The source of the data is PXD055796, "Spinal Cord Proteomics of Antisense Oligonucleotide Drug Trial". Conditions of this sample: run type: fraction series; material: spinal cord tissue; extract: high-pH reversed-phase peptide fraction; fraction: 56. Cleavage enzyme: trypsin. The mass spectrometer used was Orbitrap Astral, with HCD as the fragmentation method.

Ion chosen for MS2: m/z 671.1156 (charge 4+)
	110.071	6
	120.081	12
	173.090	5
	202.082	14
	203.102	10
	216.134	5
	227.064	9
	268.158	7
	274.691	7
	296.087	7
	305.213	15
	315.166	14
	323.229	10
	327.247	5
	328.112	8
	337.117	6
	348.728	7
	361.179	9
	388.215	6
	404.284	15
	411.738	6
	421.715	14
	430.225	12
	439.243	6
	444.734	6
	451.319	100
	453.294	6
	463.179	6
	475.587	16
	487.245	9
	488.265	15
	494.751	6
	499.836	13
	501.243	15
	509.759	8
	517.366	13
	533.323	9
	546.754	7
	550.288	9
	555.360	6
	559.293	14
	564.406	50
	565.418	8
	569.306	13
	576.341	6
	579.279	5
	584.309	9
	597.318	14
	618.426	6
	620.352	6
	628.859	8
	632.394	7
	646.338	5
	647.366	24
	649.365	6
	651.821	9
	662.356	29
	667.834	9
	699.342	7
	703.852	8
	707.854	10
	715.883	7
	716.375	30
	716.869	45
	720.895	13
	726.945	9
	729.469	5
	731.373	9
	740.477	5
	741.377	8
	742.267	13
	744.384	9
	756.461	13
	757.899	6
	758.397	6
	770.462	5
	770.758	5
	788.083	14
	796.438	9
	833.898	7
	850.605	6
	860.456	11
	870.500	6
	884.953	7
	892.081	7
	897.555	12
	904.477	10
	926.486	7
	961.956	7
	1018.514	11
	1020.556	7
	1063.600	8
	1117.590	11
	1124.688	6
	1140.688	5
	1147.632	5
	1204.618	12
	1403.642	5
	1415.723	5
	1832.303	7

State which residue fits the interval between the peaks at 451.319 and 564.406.
Difference 113.087, in line with leucine or isoleucine (L/I) (residue mass 113.084).

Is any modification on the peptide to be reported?
Yes. Present: a TMTpro tag on the N-terminus and a TMTpro tag on K18.

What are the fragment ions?
451.319 y1 +K[TMTpro], 564.406 y2 +L, 404.284 b1 +[TMTpro]-V, 533.323 b2 +E, 647.366 b3 +N, 904.477 b5 +QE, 1018.514 b6 +N, 1117.590 b7 +V, 1204.618 b8 +S, 1020.556 y6-H2O, 758.397 b4-NH3, 315.166 internal-SNL, 305.213 cleaved tag

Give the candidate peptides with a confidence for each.
[TMTpro]-VENQENVSNLVIEDTELK[TMTpro]
Confidence in the match: confident, 99%

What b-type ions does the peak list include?
b1, b2, b3, b5, b6, b7 and b8.

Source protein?
Adenylyl cyclase-associated protein 1 (CAP1, Q01518), residues 331 to 348.